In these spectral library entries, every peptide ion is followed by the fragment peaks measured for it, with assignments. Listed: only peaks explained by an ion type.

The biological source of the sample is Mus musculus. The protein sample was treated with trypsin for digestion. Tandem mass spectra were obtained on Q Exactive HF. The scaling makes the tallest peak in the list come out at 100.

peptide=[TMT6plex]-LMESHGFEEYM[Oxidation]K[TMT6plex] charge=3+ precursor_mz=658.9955
1084.551   3 (y7-CH4SO)
880.461   3 (y5-CH4SO)
751.418   6 (y4-CH4SO)
690.369   24 (b4)
672.358   7 (b4-H2O)
662.375   5 (a4)
622.376   9 (y3-CH4SO)
603.337   20 (b3)
580.784   3 (b8++)
575.342   4 (a3)
516.264   3 (b7++)
474.294   8 (b2)
459.312   15 (y2-CH4SO)
442.728   14 (b6++)
414.217   11 (b5++)
405.213   4 (b5-H2O++)
376.275   35 (y1)
343.254   18 (b1)
315.259   10 (a1)
230.170   100 (whole tag)
136.076   6 (Imm-Y)
120.081   12 (Imm-F)
How sure: 99%

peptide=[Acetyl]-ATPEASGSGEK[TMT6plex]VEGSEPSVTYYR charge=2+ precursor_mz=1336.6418
1743.911   3 (y13)
1386.654   9 (y12)
1287.578   14 (y11)
1286.644   16 (b11)
1258.649   4 (a11)
1158.544   34 (y10)
1101.525   6 (y9)
1037.518   8 (y17++)
885.448   100 (y7)
872.459   9 (y13++)
868.424   4 (y7-NH3)
788.395   3 (y6)
701.363   7 (y5)
602.293   20 (y4)
585.267   4 (y4-NH3)
501.246   11 (y3)
494.224   4 (b5-H2O)
484.219   8 (y3-NH3)
441.199   6 (b4)
423.188   10 (b4-H2O)
399.188   4 (TPEA internal)
385.208   8 (PSVT internal)
385.172   8 (PEAS internal)
338.182   15 (y2)
328.150   6 (TPE internal)
321.156   21 (y2-NH3)
298.140   38 (PEA internal)
294.145   23 (b3-H2O)
284.161   7 (a3)
265.119   8 (TY internal)
237.124   7 (TY-CO internal)
230.171   87 (whole tag)
227.103   89 (PE internal)
215.103   7 (b2)
199.108   29 (TP internal)
197.093   7 (b2-H2O)
185.092   13 (PS internal)
181.098   5 (TP-H2O internal)
175.119   51 (y1)
167.082   9 (PS-H2O internal)
158.093   18 (y1-NH3)
136.076   29 (Imm-Y)
How sure: 99%

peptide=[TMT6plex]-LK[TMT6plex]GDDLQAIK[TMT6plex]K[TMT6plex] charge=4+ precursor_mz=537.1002
987.589   7 (b5)
733.533   6 (y2)
723.437   4 (y9++)
714.435   6 (y9-H2O++)
650.389   8 (b8++)
637.417   4 (y7++)
614.869   11 (b7++)
579.904   12 (y6++)
494.298   40 (b5++)
459.331   6 (y4++)
436.784   13 (b4++)
376.276   44 (y1)
343.254   5 (b1)
315.260   6 (a1)
230.170   100 (whole tag)
How sure: 99%

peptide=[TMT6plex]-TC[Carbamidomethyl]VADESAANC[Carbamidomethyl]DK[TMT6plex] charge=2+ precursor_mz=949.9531
1523.634   5 (b12)
1309.591   6 (y10)
1248.575   3 (b10)
1238.554   4 (y9)
1134.533   7 (b9)
1123.528   9 (y8)
1105.516   3 (y8-H2O)
1063.496   7 (b8)
1045.485   5 (b8-H2O)
1035.500   3 (a8)
994.484   8 (y7)
992.458   15 (b7)
974.447   4 (b7-H2O)
964.466   3 (a7)
940.949   2 (precursor-H2O++)
907.452   5 (y6)
905.425   15 (b6)
877.430   4 (a6)
836.415   11 (y5)
776.383   48 (b5)
765.378   12 (y4)
758.374   2 (b5-H2O)
748.351   4 (y4-NH3)
661.355   15 (b4)
651.335   12 (y3)
633.361   4 (a4)
590.318   19 (b3)
562.323   23 (a3)
491.304   9 (y2)
491.250   43 (b2)
473.239   4 (b2-H2O)
463.254   17 (a2)
376.276   64 (y1)
359.250   2 (y1-NH3)
331.218   21 (b1)
303.223   13 (a1)
260.107   2 (C[Carbamidomethyl]V internal)
232.112   5 (C[Carbamidomethyl]V-CO internal)
230.171   100 (whole tag)
How sure: 99%